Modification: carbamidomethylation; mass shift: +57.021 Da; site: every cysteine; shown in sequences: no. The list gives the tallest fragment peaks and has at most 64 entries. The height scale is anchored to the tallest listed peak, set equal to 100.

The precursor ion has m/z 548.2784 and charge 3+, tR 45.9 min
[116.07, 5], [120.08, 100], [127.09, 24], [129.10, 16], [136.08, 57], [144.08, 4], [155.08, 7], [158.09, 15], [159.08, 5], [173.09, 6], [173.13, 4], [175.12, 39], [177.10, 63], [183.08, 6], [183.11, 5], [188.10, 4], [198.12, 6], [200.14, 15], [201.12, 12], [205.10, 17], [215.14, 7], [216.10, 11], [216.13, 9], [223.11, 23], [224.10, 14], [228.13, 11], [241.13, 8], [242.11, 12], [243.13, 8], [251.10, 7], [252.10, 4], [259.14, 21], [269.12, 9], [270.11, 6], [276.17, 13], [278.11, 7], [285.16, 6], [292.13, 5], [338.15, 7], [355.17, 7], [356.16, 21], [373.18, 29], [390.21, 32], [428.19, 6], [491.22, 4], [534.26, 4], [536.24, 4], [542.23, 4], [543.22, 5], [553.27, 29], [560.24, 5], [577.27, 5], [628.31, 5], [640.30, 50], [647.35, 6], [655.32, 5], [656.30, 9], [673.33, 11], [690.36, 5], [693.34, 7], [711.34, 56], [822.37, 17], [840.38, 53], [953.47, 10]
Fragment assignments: 175.12: y(1); 276.17: y(2); 390.21: y(3); 553.27: y(4); 640.30: y(5); 711.34: y(6); 840.38: y(7); 953.47: y(8); 205.10: b(2); 292.13: b(3); 577.27: b(5); 690.36: b(6); 158.09: y(1)-NH3; 259.14: y(2)-NH3; 373.18: y(3)-NH3; 536.24: y(4)-NH3; 822.37: y(7)-H2O; 560.24: b(5)-NH3; 673.33: b(6)-NH3; 177.10: a(2); 159.08: int(AS); 188.10: int(NT-CO); 200.14: int(NI-CO); 215.14: int(LE-CO); 216.10: int(NT); 223.11: int(SY-CO); 228.13: int(NI); 243.13: int(LE); 251.10: int(SY); 278.11: int(YN); 120.08: imm(F); 136.08: imm(Y)
Best hit: GFSK(carb)NILEASYNTR [very likely]
PTMs: carbamylation on K4 | Elemental formula: C71H111N21O24 | Theoretical neutral mass: 1641.8111 Da | Backbone bonds with an ion: 11 of 13

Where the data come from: The protease here was trypsin. How were the ions fragmented? By HCD.